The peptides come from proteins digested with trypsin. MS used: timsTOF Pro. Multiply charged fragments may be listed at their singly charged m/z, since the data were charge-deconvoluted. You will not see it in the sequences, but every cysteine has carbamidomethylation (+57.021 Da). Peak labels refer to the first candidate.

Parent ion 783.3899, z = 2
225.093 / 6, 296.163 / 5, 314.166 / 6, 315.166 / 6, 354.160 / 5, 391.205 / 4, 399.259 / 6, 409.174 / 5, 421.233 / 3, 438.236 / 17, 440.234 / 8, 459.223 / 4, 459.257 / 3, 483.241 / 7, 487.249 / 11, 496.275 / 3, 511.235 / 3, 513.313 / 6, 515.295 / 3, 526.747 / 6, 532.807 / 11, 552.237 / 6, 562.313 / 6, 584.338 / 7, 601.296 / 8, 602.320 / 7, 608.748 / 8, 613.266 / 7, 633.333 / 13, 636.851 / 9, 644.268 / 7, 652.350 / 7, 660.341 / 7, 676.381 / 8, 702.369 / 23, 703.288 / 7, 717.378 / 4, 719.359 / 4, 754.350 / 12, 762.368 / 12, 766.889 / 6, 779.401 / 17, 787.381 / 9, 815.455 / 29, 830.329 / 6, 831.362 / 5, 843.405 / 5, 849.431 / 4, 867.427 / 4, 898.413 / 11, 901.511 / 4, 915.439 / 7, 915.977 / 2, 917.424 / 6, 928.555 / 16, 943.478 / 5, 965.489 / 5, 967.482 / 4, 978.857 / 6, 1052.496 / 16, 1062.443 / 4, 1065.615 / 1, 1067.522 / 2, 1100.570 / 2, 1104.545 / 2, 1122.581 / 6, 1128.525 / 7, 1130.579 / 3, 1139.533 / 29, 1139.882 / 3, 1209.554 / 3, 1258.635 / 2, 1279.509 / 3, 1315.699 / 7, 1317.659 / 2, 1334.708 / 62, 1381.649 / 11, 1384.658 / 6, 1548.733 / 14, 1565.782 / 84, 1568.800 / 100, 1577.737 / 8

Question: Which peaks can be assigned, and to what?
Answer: 438.236 = y3, 601.296 = y4, 787.381 = y5, 915.439 = y6, 1052.496 = y7, 526.747 = y7++, 1139.533 = y8, 1381.649 = y10, 314.166 = b3, 779.401 = b7, 965.489 = b8, 483.241 = b8++, 1128.525 = b9, 898.413 = y6-NH3, 296.163 = b3-H2O, 496.275 = b5-H2O, 633.333 = b6-H2O, 762.368 = b7-NH3

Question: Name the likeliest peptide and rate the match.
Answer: {"ALEISHQWYQYK": "confident"}

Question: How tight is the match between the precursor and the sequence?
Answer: Taking 783.3910 as the calculated m/z, the error equals -1.4 ppm.